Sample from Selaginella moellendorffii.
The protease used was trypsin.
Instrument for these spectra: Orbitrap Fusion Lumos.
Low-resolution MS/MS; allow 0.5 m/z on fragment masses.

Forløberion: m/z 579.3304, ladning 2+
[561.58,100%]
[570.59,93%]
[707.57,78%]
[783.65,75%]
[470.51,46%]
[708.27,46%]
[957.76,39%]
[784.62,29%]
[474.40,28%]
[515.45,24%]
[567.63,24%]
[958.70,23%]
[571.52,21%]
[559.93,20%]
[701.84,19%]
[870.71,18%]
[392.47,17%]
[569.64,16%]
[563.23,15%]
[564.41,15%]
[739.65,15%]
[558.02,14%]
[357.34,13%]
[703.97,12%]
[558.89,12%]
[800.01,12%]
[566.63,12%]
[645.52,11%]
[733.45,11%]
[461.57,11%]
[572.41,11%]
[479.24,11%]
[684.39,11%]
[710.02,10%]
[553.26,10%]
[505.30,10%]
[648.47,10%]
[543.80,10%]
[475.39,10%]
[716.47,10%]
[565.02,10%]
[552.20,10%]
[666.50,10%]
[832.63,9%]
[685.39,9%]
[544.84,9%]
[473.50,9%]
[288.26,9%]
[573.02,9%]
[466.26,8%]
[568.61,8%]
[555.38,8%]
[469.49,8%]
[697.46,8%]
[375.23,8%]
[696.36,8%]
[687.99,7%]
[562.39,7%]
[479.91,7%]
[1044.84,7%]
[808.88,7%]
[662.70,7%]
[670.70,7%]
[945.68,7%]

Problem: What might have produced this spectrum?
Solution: LSSSPVIGEIR (prob. 99%)

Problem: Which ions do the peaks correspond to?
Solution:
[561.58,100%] unknown
[570.59,93%] p-H2O 2+
[707.57,78%] unknown
[783.65,75%] y7
[470.51,46%] y9-H2O 2+
[708.27,46%] unknown
[957.76,39%] y9
[784.62,29%] y7 isotope
[474.40,28%] y4
[515.45,24%] unknown
[567.63,24%] unknown
[958.70,23%] y9 isotope
[571.52,21%] unknown
[559.93,20%] unknown
[701.84,19%] unknown
[870.71,18%] y8
[392.47,17%] y7 2+
[569.64,16%] unknown
[563.23,15%] unknown
[564.41,15%] unknown
[739.65,15%] unknown
[558.02,14%] unknown
[357.34,13%] b4-H2O
[703.97,12%] unknown
[558.89,12%] unknown
[800.01,12%] unknown
[566.63,12%] unknown
[645.52,11%] unknown
[733.45,11%] unknown
[461.57,11%] unknown
[572.41,11%] unknown
[479.24,11%] unknown
[684.39,11%] unknown
[710.02,10%] unknown
[553.26,10%] unknown
[505.30,10%] unknown
[648.47,10%] unknown
[543.80,10%] unknown
[475.39,10%] y4 isotope
[716.47,10%] unknown
[565.02,10%] unknown
[552.20,10%] unknown
[666.50,10%] b7-H2O
[832.63,9%] unknown
[685.39,9%] unknown
[544.84,9%] unknown
[473.50,9%] unknown
[288.26,9%] b3 or y2
[573.02,9%] unknown
[466.26,8%] unknown
[568.61,8%] unknown
[555.38,8%] unknown
[469.49,8%] unknown
[697.46,8%] unknown
[375.23,8%] b4
[696.36,8%] unknown
[687.99,7%] unknown
[562.39,7%] unknown
[479.91,7%] unknown
[1044.84,7%] y10
[808.88,7%] unknown
[662.70,7%] unknown
[670.70,7%] unknown
[945.68,7%] unknown